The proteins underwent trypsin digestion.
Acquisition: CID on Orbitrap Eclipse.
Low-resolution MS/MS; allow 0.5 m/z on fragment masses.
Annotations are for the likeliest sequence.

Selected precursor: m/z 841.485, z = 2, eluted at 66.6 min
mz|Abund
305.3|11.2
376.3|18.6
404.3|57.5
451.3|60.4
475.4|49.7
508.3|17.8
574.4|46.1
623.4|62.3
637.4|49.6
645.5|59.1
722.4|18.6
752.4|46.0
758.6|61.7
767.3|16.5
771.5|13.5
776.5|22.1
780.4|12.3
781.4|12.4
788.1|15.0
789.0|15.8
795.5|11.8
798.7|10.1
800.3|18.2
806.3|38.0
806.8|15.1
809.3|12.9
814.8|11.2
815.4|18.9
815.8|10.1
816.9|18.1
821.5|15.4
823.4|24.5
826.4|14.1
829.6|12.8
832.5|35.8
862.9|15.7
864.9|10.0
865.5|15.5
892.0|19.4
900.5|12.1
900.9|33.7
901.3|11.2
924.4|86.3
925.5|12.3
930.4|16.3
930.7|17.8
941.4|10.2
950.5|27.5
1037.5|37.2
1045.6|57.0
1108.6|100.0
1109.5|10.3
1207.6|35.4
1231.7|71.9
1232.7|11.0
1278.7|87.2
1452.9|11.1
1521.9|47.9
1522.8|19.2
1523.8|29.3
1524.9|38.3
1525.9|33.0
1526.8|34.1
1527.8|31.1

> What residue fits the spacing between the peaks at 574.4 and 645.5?
The two peaks differ by 71.1; this matches alanine (A), residue mass 71.0.

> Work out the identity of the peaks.
451.3 y1+ +K(tmtpro), 637.4 y3+ +AD, 752.4 y4+ +D, 924.4 y6+ +GD, 1037.5 y7+ +I, 1108.6 y8+ +A, 1207.6 y9+ +V, 1278.7 y10+ +A, 404.3 b1+ +(tmtpro)-V, 475.4 b2+ +A, 574.4 b3+ +V, 645.5 b4+ +A, 758.6 b5+ +I, 815.4 b6+ +G, 1045.6 b8+ +DD, 1231.7 b10+ +AD, 376.3 a1+, 832.5 parent-H2O++, 925.5 y6+ iso1, 1109.5 y8+ iso1, 1232.7 b10+ iso1

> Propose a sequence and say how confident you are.
(tmtpro)-VAVAIGDDADK(tmtpro), 99%

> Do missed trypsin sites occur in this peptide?
No missed cleavages.

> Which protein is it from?
Tellurium resistance protein (KY5_6287, A0A291QIN6), residues 158 to 168.

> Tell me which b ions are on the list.
b1, b2, b3, b4, b5, b6, b8 and b10.